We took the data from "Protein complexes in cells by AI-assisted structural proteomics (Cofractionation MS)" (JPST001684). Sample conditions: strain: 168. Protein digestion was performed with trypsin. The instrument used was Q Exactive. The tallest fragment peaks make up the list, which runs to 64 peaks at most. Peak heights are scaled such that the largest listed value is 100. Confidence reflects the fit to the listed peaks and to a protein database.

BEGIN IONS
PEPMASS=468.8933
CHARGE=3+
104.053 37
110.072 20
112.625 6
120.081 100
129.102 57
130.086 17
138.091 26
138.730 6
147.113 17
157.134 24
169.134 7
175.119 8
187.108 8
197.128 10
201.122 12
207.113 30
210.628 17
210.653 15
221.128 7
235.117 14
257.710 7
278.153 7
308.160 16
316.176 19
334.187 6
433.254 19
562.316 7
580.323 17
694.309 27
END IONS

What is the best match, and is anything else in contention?
HPVVFMAEDTMK (confidence 99%)

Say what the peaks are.
147.113 y1
278.153 y2
694.309 y6
235.117 b2
334.187 b3
433.254 b4
580.323 b5
129.102 y1-H2O
130.086 y1-NH3
316.176 b3-H2O
562.316 b5-H2O
169.134 int. PV-CO
197.128 int. PV
104.053 imm(M)
110.072 imm(H)
120.081 imm(F)